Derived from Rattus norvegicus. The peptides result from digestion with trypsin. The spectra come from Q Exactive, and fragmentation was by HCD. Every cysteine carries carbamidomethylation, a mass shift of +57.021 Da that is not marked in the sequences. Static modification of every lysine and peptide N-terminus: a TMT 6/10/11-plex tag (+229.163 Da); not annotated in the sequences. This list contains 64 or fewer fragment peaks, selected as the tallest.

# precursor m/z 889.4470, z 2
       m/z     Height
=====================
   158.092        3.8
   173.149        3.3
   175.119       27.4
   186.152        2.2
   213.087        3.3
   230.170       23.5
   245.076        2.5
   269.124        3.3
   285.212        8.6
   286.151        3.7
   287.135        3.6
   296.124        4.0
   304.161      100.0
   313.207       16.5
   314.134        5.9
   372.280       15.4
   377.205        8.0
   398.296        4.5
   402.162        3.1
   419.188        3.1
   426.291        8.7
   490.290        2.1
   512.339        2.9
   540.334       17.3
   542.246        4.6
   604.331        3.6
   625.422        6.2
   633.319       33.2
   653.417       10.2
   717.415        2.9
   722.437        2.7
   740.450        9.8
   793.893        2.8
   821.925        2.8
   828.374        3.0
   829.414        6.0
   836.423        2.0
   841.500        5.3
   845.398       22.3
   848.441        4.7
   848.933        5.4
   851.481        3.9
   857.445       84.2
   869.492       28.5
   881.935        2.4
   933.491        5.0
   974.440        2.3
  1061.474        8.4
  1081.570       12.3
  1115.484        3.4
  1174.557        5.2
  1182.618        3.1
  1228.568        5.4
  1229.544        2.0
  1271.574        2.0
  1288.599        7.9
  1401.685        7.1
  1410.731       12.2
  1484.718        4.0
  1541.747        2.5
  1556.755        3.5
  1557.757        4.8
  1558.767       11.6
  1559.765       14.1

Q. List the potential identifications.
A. M(+15.99)INLSEPDTIDER [firm, 99%]

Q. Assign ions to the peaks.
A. 158.092 -> y1-NH3+, 175.119 -> y1+, 213.087 -> internal PD, 230.170 -> intact tag, 245.076 -> internal DE, 286.151 -> y2-H2O+, 287.135 -> y2-NH3+, 296.124 -> internal SEP-H2O, 304.161 -> y2+, 314.134 -> internal SEP, 377.205 -> b1+, 402.162 -> y3-NH3+, 419.188 -> y3+, 426.291 -> b2-CH4SO+, 490.290 -> b2+, 540.334 -> b3-CH4SO+, 542.246 -> internal PDTID, 604.331 -> b3+, 633.319 -> y5+, 653.417 -> b4-CH4SO+, 717.415 -> b4+, 740.450 -> b5-CH4SO+, 828.374 -> y7-NH3+, 845.398 -> y7+, 857.445 -> parent-CH4SO++, 869.492 -> b6-CH4SO+, 933.491 -> b6+, 974.440 -> y8+, 1061.474 -> y9+, 1081.570 -> b8-CH4SO+, 1174.557 -> y10+, 1182.618 -> b9-CH4SO+, 1271.574 -> y11-NH3+, 1288.599 -> y11+, 1401.685 -> y12+, 1410.731 -> b11-CH4SO+

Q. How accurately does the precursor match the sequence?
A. Using the theoretical m/z of 889.4456, one obtains an error of +1.6 ppm.

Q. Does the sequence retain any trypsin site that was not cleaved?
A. No missed sites.